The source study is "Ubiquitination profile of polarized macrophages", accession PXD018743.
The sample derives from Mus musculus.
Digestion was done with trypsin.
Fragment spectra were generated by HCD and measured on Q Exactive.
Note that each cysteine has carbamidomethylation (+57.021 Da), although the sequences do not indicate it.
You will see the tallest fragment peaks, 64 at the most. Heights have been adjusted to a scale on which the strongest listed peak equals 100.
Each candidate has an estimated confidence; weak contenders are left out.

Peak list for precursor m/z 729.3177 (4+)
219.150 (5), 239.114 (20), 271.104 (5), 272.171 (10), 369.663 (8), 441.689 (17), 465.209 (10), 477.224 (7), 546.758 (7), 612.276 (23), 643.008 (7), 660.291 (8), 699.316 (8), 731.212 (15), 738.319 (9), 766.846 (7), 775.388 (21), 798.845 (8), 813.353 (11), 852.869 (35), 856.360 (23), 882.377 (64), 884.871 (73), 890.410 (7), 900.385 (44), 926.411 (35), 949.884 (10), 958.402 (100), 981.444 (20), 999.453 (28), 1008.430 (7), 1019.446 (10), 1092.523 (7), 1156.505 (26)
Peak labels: y2 +PR (272.171); y6 (775.388); y7 +D (890.410); y8 +E (1019.446); y9 +H (1156.505); y10^2 +Y (660.291); y12^2 +NY (798.845); y13^2 +D (856.360); y14^2 +G (884.871); y15^2 +F (958.402); y24^3 (926.411); b2 +HT (239.114); b4 +PE (465.209); b5 +F (612.276); b6 +S (699.316); b8 +GG (813.353); b9 +S (900.385); b10 +V (999.453); y9-CH4SO (1092.523); y12-CH4SO^2 (766.846); y14-CH4SO^2 (852.869); y15-NH3^2 (949.884); b7-H2O (738.319); b7-H2O^2 (369.663); b9-H2O (882.377); b9-H2O^2 (441.689); b10-H2O (981.444)
Potential peptides:
1. HTPEFSGGSVFGDNYYHEDGGM[+15.9949]K[+114.0429]PR 99%
Mods: oxidation on M22 and a diglycine remnant of ubiquitin on K23
Molecular formula: C126H176N36O43S
Monoisotopic mass: 2913.2413 Da
Error: +0.1 ppm
Cleavages seen: 17 of 24
Protein: Coiled-coil domain-containing protein 50 (Ccdc50, Q810U5)
Organism: Mus musculus
Neutral mass: 2913.242 Da
Order taken from the database: P3-E4, N14-Y15, G20-K23, P24-R25